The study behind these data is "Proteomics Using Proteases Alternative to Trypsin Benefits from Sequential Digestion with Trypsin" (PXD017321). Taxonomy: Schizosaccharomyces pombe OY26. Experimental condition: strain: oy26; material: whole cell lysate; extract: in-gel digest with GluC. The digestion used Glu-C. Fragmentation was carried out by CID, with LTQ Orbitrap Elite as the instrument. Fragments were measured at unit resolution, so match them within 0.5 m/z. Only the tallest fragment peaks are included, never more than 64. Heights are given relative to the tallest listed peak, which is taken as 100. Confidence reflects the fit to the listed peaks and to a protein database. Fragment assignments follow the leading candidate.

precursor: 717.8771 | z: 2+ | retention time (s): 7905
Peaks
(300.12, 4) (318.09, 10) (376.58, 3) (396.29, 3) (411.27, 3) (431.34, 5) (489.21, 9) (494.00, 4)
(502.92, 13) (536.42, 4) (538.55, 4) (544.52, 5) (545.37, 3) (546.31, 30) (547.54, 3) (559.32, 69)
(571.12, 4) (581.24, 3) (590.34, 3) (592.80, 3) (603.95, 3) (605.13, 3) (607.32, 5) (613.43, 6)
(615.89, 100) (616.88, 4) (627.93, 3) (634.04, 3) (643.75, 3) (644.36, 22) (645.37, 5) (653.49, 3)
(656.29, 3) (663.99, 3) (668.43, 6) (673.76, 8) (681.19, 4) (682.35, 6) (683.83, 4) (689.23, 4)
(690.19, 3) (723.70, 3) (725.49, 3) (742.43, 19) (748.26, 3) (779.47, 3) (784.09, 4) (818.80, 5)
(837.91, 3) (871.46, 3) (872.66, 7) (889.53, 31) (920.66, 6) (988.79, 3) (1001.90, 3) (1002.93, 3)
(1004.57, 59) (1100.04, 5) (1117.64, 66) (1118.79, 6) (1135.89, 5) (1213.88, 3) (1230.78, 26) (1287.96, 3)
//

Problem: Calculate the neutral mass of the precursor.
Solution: Evaluating 2 × (m/z − 1.00728) gives 1433.740 Da.

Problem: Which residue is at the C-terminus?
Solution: E, glutamate.

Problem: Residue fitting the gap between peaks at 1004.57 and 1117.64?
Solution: The step is 113.07; leucine or isoleucine (L/I) has residue mass 113.08 and matches it.

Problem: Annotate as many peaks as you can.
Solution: y3 (318.09), y4 (431.34), b9^2 (502.92), y5 (546.31), b10^2 or y10-18^2 (559.32), y11^2 (603.95), b11^2 (615.89), b12^2 or y12-18^2 (644.36), y12^2 (653.49), b7-17 (725.49), b7 (742.43), b8-18 (871.46), b8 (889.53), y8 (920.66), b9 (1004.57), b10 (1117.64), b10 isotope (1118.79), b11 (1230.78)

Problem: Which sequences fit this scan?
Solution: [Acetyl]-SVASKNLFDLLGE, probability 99%

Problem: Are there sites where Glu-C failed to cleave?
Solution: It has none.